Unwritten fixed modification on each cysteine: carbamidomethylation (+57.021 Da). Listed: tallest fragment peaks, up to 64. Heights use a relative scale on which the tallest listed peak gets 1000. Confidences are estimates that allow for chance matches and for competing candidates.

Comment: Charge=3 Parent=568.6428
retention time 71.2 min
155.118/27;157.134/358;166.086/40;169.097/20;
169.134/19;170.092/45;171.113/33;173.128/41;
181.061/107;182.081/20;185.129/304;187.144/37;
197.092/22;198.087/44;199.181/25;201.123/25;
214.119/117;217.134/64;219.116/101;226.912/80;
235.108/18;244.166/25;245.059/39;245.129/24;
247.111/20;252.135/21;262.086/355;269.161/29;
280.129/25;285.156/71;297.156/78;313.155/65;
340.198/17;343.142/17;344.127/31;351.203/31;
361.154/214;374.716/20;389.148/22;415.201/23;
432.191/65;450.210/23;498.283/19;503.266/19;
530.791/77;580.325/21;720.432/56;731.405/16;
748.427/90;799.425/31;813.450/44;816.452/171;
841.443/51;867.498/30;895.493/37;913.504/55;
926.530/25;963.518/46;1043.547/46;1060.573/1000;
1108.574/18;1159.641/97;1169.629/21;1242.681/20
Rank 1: LAVNM(ox)VPFPRLHFF
ID confidence: very strong, 99%
Chemical formula: C83H122N20O17S
Mass error: +2.8 ppm
Matched intensity: 73%
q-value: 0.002
Neutral mass: 1702.907 Da
Order taken from the database: L1-A2, V3-M5, P9-L11
Annotation: y1 at 166.086, y2 at 313.155, y3 at 450.210, y6 at 816.452, y7 at 963.518, y8 at 1060.573, y8^2 at 530.791, y9 at 1159.641, y9^2 at 580.325, b2 at 185.129, y6-17 at 799.425, y8-17 at 1043.547, y10-64 at 1242.681, a2 at 157.134, internal AV at 171.113, internal VN at 214.119, internal PF-28 at 217.134, internal M(ox)V-28 at 219.116, internal PF at 245.129, internal M(ox)V at 247.111, internal NM(ox) at 262.086, internal AVN at 285.156, internal VNM(ox) at 361.154, internal AVNM(ox) at 432.191, internal PFPR at 498.283, internal PFPRLH at 748.427

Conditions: The digestion used trypsin. Instrument: Orbitrap Exploris 480; fragmentation: HCD.